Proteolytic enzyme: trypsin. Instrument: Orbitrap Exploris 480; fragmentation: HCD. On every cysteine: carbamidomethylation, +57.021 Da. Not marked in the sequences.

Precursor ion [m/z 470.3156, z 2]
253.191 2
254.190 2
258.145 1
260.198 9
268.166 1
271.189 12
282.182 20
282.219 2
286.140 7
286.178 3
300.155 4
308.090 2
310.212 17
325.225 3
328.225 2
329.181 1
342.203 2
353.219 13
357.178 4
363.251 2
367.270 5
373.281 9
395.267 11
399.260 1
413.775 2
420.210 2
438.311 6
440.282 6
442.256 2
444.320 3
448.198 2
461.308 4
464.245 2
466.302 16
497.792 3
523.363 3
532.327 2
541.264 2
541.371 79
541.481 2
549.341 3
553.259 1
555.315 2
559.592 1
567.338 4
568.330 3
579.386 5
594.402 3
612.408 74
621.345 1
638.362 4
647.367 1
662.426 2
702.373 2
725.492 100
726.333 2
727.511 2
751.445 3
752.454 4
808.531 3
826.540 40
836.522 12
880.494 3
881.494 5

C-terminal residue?
That is lysine (K).

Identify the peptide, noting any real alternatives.
LTIAPALLK
P(correct): 99%

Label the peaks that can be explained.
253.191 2 none
254.190 2 none
258.145 1 none
260.198 9 y2
268.166 1 internal-TIA-H2O
271.189 12 y5^2
282.182 20 internal-IAP
282.219 2 none
286.140 7 none
286.178 3 internal-TIA
300.155 4 none
308.090 2 none
310.212 17 b3-H2O
325.225 3 none
328.225 2 b3
329.181 1 none
342.203 2 none
353.219 13 internal-IAPA
357.178 4 none
363.251 2 y7^2
367.270 5 none
373.281 9 y3
395.267 11 internal-PALL
399.260 1 b4
413.775 2 y8^2
420.210 2 none
438.311 6 none
440.282 6 none
442.256 2 none
444.320 3 y4
448.198 2 none
461.308 4 p-H2O^2
464.245 2 none
466.302 16 none
497.792 3 none
523.363 3 none
532.327 2 none
541.264 2 none
541.371 79 y5
541.481 2 none
549.341 3 b6-H2O
553.259 1 none
555.315 2 none
559.592 1 none
567.338 4 none
568.330 3 none
579.386 5 none
594.402 3 none
612.408 74 y6
621.345 1 none
638.362 4 none
647.367 1 none
662.426 2 b7-H2O
702.373 2 none
725.492 100 y7
726.333 2 none
727.511 2 none
751.445 3 none
752.454 4 none
808.531 3 y8-H2O
826.540 40 y8
836.522 12 none
880.494 3 none
881.494 5 none

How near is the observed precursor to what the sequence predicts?
Error in ppm: +0.2 (calculated m/z 470.3155).

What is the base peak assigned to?
m/z 725.492 is y7: the last 7 residues (IAPALLK), charge 1+.

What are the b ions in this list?
b3 and b4.

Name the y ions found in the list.
y2, y3, y4, y5, y6, y7 and y8.